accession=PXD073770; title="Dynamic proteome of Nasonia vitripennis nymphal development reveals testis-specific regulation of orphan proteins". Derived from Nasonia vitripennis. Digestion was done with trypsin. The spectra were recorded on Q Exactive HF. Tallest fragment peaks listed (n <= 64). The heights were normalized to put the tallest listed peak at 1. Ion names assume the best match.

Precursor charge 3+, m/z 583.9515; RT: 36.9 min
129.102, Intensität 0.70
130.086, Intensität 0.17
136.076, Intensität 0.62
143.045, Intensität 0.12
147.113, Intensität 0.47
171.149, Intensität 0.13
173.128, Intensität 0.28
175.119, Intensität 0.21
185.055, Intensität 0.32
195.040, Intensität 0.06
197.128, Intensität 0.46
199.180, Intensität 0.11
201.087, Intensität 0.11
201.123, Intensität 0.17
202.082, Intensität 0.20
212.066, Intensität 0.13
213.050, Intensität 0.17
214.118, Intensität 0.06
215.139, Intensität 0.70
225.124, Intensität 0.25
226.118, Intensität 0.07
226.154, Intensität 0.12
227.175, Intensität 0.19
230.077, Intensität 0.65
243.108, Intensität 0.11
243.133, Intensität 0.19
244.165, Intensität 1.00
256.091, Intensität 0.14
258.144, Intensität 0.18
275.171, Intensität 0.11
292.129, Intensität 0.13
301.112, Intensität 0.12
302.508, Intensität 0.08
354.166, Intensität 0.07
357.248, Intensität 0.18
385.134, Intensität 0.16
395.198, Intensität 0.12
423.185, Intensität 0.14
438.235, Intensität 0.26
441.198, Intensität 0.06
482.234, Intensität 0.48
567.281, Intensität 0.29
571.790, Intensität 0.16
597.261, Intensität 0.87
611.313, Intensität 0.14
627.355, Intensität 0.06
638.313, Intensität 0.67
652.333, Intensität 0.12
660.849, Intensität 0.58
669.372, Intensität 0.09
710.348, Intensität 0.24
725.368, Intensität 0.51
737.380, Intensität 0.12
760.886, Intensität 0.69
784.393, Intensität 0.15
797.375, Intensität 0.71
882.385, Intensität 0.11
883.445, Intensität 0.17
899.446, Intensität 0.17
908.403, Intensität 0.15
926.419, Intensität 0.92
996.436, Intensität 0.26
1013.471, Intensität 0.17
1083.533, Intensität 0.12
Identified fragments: 147.113 y1 +K, 275.171 y2 +Q, 438.235 y3 +Y, 567.281 y4 +E, 638.313 y5 +A, 737.380 y6 +V, 611.313 y10(2+), 660.849 y11(2+) +V, 725.368 y12(2+) +E, 760.886 y13(2+) +A, 230.077 b2 +DN, 301.112 b3 +A, 784.393 b7, 1013.471 b9 +DN, 129.102 y1-18, 130.086 y1-17, 258.144 y2-17, 652.333 y11-17(2+), 212.066 b2-18, 213.050 b2-17, 882.385 b8-17, 996.436 b9-17, 202.082 a2, 136.076 immonium Y
First choice: DNAEVRVDNVAEYQK (confident)
Modifications: none
Molecular formula: C73H116N22O28
Mass error: -0.2 ppm
Protein: T-complex protein 1 subunit eta (A0A7M6UCQ1)
Neutral mass: 1748.833 Da
Residues the ladder does not order: D1-N2, R6-V7, D8-N9
Looks chimeric with: EIESIDSGYR, charge 2, m/z 584.78; its peaks: 175.119 y1, 243.133 b2, 482.234 y4, 597.261 y5, 710.348 y6, 797.375 y7, 926.419 y8